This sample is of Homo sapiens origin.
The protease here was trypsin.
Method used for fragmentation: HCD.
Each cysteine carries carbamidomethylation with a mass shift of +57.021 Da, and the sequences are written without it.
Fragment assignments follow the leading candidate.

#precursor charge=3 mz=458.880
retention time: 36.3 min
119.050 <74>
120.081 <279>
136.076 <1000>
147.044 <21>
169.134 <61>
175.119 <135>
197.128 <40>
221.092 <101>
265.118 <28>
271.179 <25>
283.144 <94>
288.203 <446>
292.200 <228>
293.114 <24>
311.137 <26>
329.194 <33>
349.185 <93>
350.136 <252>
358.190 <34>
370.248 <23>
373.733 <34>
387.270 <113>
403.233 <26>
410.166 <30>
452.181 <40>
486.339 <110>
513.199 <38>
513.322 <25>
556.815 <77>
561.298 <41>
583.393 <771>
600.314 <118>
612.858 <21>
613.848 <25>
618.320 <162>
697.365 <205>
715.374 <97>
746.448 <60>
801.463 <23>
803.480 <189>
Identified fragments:
175.12  y1 +R
288.20  y2 +L
403.23  y3 +D
561.30  y5 +TG
618.32  y6 +G
715.37  y7 +P
358.19  y7^2+
221.09  b2 +YG
350.14  b3 +E
513.20  b4 +Y
271.18  y2-NH3
600.31  y6-H2O
697.37  y7-H2O
349.19  y7-H2O^2+
265.12  int EY-CO
283.14  int YF-CO
293.11  int EY
311.14  int YF
120.08  immonium F
136.08  immonium Y
Rank 1: YGEYFPGTGDLR (confidence 0.90)
PTMs: none
Theoretical neutral mass: 1373.6252 Da
Bonds covered: 9 of 11
Precursor neutral mass: 1373.618 Da
Order not shown by the fragments: Y1-G2, T8-G9